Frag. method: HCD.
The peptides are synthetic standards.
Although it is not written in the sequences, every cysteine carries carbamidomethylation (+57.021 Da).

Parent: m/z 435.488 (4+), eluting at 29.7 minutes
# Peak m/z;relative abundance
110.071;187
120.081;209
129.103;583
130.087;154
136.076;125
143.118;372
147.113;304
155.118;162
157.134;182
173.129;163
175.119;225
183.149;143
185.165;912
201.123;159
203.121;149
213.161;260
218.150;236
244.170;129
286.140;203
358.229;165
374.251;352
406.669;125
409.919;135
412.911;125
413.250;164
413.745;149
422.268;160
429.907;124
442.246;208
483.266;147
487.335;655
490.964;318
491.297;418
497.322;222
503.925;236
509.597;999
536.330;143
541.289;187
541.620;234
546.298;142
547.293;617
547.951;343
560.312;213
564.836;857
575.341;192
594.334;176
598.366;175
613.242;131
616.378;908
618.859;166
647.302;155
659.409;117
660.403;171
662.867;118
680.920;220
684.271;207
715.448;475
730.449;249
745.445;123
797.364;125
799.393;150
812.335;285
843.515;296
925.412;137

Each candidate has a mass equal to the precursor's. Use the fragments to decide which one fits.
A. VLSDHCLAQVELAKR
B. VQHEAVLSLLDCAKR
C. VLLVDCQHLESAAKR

Best fit: A

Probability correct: 0.99
What each peak is: 110.071 [imm H] | 173.129 [int. LS-CO] | 175.119 [y1] | 185.165 [a2] | 201.123 [int. LS] | 213.161 [b2] | 244.170 [y4^2] | 358.229 [y6^2] | 374.251 [y3] | 413.250 [y7-H2O^2] | 413.745 [y7-NH3^2] | 442.246 [y11^3] | 487.335 [y4] | 509.597 [y13^3] | 547.293 [y14^3] | 594.334 [y10^2] | 598.366 [y5-H2O] | 616.378 [y5] | 662.867 [y11^2] | 715.448 [y6] | 843.515 [y7]